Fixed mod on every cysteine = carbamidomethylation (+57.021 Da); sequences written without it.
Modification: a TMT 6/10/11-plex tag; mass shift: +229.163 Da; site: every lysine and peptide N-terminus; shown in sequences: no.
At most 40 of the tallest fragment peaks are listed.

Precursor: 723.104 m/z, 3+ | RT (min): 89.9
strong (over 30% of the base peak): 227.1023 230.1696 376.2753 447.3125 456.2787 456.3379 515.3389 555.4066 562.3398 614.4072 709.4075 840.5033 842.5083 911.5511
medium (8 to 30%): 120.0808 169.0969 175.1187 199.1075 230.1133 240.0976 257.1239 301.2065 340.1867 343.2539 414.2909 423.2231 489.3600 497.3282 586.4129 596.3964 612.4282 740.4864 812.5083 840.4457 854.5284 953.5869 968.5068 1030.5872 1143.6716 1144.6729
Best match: LLVGQNGILSTPAVSSLIR, almost certain, 99%
Mods: only the fixed ones
Monoisotopic mass: 2166.2939 Da
Explained intensity: 33%
Species: Drosophila melanogaster
Observed mass: 2166.290 Da
Peak annotations:
842.5083 → y(8)
911.5511 → b(7)
230.1696 → tag ion
555.4066 → b(3)
456.3379 → b(2)
740.4864 → b(5)
1030.5872 → y(10)
612.4282 → b(4)
1144.6729 → y(11) isotope
1143.6716 → y(11)
175.1187 → y(1)
343.2539 → b(1)
854.5284 → b(6)

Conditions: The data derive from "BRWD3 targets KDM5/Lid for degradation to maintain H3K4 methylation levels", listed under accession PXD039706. The sample was sourced from Drosophila melanogaster. The sample: material: embryos; time: 18-24 h after egg laying; extract: anti-HA immunoprecipitation; mixed conditions: BRWD3-HA IP and Oregon-R control IP, 3 replicates each. The protease used was trypsin. Recorded with HCD fragmentation (instrument: Orbitrap Fusion).